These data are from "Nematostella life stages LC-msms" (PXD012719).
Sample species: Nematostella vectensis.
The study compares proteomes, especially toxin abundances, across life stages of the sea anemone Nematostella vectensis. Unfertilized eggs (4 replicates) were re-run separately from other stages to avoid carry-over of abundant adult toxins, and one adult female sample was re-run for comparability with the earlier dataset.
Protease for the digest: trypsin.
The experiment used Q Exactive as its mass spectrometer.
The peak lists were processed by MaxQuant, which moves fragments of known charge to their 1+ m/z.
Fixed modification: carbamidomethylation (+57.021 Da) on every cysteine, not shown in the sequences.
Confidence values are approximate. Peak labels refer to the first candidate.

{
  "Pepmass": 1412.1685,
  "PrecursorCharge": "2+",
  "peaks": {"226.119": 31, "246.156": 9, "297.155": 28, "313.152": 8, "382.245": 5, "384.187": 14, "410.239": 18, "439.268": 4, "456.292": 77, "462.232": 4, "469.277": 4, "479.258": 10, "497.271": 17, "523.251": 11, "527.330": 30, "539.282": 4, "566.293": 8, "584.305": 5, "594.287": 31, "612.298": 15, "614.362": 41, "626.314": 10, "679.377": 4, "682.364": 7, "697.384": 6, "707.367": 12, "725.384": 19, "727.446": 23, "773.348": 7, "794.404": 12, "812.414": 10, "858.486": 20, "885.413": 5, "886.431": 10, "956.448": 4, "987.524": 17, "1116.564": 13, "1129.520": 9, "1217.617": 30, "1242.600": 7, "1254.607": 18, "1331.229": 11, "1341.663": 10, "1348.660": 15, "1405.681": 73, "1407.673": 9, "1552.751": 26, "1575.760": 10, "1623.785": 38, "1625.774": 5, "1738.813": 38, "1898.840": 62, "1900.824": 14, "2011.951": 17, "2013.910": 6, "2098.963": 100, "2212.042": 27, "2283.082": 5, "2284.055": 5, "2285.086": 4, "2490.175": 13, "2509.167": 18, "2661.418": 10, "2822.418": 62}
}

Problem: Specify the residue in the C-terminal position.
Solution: Arginine [R].

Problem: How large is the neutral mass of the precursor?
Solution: Taking the proton mass 1.00728 off the m/z and then multiplying by 2 gives 2822.322 Da.

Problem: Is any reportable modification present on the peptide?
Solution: The answer is no.

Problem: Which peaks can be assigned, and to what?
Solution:
246.156,y2+ +AR
456.292,y4+ +PI
527.330,y5+ +A
614.362,y6+ +S
727.446,y7+ +L
858.486,y8+ +M
987.524,y9+ +E
1116.564,y10+ +E
1217.617,y11+ +T
1348.660,y12+ +M
1405.681,y13+ +G
1552.751,y14+ +F
1623.785,y15+ +A
1738.813,y16+ +D
1898.840,y17+ +C
2098.963,y19+ +SL
2212.042,y20+ +L
2283.082,y21+ +A
1254.607,y23++ +PQ
612.298,b6+
725.384,b7+ +L
812.414,b8+ +S
439.268,y4-NH3+
2490.175,y23-H2O+
523.251,b5-H2O+
594.287,b6-H2O+
707.367,b7-H2O+
794.404,b8-H2O+
584.305,a6+
697.384,a7+
226.119,internal PQ
297.155,internal PQA
313.152,internal SPQ
384.187,internal SPQA
410.239,internal PQAL
497.271,internal PQALS

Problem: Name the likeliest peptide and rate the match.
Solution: EVSPQALSLCDAFGMTEEMLSAPIAR (firm)

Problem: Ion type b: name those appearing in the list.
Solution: b6, b7 and b8.

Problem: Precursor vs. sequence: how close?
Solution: The theoretical value, m/z 1412.1717, yields a relative error of -2.3 ppm.

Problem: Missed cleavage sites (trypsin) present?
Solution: The peptide contains none.

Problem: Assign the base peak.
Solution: Peak at m/z 2098.963, assigned y19+: the last 19 residues (SLCDAFGMTEEMLSAPIAR), charge 1+.